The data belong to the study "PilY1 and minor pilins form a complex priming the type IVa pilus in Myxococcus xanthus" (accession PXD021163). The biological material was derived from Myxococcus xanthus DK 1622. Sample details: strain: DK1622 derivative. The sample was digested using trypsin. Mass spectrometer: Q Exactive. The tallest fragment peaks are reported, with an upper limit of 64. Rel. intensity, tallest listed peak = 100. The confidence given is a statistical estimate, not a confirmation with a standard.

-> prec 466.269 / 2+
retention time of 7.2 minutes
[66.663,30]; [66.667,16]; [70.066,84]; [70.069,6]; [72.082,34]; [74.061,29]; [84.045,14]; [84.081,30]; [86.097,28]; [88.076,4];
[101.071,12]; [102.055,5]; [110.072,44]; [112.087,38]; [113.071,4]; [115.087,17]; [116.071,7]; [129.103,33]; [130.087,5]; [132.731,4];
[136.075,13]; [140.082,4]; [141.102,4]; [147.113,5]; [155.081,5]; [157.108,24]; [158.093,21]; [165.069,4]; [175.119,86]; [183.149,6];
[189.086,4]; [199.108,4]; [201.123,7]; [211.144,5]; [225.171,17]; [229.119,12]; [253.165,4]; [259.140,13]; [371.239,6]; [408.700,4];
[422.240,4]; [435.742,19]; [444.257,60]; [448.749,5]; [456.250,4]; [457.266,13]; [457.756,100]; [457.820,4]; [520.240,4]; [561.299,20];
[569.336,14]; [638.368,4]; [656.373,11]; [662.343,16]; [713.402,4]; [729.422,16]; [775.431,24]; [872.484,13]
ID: RLTPTSTR, probability 99%
Monoisotopic mass: 930.5247 Da
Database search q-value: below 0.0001
From protein: ATP-dependent chaperone protein ClpB (clpB, Q1D2Z9)
Identified fragments: 70.066 [imm(P)], 74.061 [imm(T)], 86.097 [imm(L/I)], 112.087 [imm(R-NH3)], 157.108 [y1-H2O], 158.093 [y1-NH3], 175.119 [y1], 189.086 [internal-TS], 199.108 [internal-TP], 253.165 [b2-NH3], 259.140 [y2-NH3], 371.239 [b3], 457.266 [precursor-H2O++], 457.756 [precursor-NH3++], 561.299 [y5], 569.336 [b5], 638.368 [b6-H2O], 656.373 [b6], 662.343 [y6], 775.431 [y7]